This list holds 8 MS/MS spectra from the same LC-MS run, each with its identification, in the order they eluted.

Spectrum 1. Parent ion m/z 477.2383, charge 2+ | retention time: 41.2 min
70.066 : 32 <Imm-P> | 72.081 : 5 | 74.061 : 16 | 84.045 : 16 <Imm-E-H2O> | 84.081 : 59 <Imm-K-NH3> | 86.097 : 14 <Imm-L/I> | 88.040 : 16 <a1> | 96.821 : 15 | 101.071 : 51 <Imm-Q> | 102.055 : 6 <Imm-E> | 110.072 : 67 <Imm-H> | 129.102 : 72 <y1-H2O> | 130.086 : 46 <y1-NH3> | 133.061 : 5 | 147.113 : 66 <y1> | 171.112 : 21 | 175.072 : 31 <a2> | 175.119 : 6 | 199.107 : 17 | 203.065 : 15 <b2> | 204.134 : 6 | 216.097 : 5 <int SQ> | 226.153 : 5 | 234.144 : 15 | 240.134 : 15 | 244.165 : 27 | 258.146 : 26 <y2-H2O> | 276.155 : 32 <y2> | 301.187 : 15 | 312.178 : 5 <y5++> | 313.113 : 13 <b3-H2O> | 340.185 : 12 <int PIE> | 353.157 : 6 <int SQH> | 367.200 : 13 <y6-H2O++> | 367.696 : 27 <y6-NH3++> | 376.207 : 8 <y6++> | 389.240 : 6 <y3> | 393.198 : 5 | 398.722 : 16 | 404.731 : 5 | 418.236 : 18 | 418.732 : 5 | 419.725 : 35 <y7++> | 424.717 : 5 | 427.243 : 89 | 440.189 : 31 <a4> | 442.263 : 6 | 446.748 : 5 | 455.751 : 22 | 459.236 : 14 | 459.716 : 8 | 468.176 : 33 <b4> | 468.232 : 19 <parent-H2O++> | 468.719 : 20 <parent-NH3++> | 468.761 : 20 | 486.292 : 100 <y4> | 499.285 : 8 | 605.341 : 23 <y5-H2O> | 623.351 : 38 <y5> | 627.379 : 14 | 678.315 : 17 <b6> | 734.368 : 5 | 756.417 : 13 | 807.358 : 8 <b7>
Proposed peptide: DSQHPIEK
Match probability: 99%
Mods: none

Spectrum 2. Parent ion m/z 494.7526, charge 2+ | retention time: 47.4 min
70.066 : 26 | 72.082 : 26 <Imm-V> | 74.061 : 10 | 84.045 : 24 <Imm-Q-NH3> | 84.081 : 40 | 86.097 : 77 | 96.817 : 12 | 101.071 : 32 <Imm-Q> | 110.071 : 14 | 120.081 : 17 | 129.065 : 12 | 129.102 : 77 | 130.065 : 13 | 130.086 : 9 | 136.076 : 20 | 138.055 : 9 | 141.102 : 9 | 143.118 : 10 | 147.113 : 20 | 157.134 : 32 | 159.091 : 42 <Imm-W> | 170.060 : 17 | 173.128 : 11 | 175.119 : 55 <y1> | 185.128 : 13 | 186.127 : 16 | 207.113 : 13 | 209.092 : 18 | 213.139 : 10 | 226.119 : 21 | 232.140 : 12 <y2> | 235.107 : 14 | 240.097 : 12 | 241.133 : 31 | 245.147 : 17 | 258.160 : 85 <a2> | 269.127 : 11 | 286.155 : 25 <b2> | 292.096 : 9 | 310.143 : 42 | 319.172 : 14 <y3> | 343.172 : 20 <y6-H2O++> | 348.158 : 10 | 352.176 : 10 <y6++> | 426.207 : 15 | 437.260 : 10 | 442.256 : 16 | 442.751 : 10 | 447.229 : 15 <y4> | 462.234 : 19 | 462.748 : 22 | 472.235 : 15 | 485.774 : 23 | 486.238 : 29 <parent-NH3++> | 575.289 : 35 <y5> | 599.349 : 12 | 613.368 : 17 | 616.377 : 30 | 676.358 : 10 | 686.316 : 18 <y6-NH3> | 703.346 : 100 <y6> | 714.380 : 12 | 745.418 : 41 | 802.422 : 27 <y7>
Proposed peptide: WVQQQSGR
Match probability: 99%
Mods: none

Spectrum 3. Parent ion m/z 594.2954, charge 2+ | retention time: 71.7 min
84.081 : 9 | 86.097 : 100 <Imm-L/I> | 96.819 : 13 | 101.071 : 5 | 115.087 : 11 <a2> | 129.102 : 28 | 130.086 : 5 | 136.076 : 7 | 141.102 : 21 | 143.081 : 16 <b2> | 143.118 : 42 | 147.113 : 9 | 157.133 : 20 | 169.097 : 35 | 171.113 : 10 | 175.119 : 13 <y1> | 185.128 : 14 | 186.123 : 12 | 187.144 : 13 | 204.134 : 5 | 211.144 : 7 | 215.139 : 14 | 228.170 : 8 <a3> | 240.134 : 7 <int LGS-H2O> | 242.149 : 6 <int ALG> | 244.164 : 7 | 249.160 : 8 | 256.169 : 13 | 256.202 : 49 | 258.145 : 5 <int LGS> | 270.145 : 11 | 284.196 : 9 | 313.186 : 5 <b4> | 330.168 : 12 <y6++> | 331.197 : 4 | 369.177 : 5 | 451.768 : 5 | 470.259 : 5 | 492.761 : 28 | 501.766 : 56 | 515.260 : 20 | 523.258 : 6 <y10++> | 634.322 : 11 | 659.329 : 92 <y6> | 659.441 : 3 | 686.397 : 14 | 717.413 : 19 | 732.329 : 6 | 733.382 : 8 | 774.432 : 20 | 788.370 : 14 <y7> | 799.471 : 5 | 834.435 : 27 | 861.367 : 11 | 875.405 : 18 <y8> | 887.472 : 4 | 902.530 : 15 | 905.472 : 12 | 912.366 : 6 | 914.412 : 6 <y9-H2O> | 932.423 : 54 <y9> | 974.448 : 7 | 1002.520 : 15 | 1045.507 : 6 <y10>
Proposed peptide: AALGSEPANAMR
Match probability: 99%
Mods: none

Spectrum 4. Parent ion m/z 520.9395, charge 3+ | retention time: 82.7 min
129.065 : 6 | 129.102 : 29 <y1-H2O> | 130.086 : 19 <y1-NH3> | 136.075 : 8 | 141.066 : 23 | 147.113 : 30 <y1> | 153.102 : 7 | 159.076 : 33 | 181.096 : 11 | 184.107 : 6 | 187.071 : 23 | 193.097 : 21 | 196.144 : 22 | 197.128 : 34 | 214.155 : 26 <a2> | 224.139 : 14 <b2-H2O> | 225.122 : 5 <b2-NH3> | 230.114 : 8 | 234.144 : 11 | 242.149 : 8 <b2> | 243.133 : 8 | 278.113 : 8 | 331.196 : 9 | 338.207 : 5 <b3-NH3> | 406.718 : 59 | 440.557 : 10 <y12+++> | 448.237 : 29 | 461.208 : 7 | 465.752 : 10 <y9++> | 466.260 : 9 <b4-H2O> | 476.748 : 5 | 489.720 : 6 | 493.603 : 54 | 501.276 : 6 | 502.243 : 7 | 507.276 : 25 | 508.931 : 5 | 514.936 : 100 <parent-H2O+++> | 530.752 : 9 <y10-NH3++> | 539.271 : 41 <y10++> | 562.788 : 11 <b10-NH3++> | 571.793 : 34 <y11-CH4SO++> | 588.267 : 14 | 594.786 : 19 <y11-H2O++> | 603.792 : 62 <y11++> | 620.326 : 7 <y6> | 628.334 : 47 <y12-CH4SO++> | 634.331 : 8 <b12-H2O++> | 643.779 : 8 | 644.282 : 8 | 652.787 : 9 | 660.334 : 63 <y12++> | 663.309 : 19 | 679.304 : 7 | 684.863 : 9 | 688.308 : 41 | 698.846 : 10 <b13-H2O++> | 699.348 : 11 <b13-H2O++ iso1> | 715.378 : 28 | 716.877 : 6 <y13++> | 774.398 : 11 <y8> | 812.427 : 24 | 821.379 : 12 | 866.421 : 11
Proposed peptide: QLLEM(+15.99)RPGLSGSEK
Match probability: 99%
Mods: oxidation on M5

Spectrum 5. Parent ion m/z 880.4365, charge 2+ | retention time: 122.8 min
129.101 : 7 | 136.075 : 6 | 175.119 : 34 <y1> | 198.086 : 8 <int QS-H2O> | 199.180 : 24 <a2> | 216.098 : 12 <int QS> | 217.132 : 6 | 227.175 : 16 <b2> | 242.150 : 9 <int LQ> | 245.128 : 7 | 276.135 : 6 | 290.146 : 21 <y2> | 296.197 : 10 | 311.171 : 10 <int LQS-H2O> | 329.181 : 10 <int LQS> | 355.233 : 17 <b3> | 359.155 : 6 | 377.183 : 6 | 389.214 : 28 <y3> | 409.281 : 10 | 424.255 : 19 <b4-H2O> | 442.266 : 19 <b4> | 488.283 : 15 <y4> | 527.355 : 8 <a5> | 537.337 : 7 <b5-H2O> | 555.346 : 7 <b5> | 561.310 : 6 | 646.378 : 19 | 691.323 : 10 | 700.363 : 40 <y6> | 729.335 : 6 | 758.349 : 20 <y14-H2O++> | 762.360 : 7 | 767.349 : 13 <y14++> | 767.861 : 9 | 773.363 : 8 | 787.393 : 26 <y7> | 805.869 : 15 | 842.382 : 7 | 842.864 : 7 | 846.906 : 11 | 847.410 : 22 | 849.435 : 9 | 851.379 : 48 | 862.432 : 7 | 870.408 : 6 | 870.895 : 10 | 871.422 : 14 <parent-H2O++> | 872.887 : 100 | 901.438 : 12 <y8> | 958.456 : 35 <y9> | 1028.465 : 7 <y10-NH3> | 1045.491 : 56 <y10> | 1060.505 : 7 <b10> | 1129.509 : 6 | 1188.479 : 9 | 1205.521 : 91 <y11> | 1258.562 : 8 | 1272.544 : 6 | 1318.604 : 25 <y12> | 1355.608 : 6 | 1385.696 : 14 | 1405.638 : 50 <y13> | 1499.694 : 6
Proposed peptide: LLQSLC(+57.02)SGNSPDVVDR
Match probability: 99%
Mods: carbamidomethylation on C6

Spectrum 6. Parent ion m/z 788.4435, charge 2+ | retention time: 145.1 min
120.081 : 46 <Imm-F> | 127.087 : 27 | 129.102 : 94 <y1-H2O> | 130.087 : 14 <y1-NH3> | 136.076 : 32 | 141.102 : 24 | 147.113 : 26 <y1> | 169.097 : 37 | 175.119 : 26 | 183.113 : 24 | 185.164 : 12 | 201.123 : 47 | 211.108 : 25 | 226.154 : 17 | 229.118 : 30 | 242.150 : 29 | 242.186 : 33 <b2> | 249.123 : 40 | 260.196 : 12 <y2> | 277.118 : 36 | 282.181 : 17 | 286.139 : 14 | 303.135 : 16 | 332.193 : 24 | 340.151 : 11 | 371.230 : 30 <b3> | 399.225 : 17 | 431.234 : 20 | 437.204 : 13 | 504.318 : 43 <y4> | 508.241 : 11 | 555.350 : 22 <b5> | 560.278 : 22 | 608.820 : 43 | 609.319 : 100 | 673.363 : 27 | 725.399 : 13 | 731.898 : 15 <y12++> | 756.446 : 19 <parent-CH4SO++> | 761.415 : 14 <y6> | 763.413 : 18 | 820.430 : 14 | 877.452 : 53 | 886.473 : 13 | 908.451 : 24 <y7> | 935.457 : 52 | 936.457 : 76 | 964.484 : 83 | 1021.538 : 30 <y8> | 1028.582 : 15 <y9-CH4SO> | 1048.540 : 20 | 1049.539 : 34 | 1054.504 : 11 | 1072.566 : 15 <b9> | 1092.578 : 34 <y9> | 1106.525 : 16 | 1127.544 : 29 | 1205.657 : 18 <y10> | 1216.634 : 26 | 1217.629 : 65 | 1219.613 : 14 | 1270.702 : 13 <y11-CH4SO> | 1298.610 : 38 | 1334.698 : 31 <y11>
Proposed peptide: LKELALM(+15.99)EQPFIK
Match probability: 99%
Mods: oxidation on M7
Likely also present: FEGNYSGFLEQQR (2+), giving 175.12 [y1]; 277.12 [b2]; 431.23 [y3]; 560.28 [y4]; 673.36 [y5]; 820.43 [y6]; 877.45 [y7]; 964.48 [y8]; 1127.54 [y9]; 1298.61 [y11]

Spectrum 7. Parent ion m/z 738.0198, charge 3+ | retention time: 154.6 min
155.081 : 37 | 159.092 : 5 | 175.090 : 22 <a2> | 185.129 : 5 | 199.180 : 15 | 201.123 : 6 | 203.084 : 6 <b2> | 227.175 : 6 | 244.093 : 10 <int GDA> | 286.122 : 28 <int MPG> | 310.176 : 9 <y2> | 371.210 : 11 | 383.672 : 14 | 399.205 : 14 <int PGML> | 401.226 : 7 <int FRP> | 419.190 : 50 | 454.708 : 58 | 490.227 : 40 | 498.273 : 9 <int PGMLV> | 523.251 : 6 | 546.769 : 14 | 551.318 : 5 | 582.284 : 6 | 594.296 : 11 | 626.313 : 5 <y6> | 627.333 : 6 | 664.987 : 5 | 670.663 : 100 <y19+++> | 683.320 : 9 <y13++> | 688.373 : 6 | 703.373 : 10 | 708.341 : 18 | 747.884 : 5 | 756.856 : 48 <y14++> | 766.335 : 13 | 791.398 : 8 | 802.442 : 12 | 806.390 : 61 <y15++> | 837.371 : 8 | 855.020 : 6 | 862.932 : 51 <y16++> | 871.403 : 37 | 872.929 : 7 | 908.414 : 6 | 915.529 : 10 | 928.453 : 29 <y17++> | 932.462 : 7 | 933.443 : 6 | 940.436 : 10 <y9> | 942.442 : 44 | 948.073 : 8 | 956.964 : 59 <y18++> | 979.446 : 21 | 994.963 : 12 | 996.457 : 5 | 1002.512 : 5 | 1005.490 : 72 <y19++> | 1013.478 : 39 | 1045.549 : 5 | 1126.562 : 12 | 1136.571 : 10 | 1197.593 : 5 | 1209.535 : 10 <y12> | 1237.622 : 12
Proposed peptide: AMPGMLVFRPGDANETSGAYK
Match probability: 99%
Mods: none

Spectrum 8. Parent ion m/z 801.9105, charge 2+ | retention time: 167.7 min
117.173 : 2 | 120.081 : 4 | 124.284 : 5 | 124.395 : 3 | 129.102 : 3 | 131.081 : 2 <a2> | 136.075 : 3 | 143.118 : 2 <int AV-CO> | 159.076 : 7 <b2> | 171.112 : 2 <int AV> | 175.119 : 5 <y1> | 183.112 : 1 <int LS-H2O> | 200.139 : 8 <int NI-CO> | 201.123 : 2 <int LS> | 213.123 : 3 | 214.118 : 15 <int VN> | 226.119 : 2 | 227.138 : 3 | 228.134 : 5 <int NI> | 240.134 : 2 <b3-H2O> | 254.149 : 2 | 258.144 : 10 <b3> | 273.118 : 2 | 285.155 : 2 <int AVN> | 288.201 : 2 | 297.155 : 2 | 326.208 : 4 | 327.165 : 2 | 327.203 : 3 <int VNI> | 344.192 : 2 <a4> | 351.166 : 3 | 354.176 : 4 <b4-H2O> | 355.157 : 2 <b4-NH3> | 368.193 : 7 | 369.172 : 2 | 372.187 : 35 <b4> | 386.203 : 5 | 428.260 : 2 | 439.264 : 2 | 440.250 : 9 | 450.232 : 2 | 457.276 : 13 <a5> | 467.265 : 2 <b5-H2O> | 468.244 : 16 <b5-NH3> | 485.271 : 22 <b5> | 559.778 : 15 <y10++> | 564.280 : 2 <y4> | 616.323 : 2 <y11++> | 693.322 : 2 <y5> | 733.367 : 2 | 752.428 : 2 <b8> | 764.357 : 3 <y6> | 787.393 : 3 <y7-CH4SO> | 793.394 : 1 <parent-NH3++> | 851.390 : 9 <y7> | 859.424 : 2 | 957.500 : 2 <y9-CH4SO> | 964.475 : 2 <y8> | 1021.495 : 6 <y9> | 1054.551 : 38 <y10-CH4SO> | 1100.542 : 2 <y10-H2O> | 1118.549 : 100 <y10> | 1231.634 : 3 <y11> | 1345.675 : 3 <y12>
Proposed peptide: SAVNIPGLSAEIM(+15.99)ER
Match probability: 99%
Mods: oxidation on M13

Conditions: Sample details: organism: Synechococcus; treatment: uninfected. Digest: trypsin. The peptide ions were fragmented by HCD; the mass spectrometer was Q Exactive.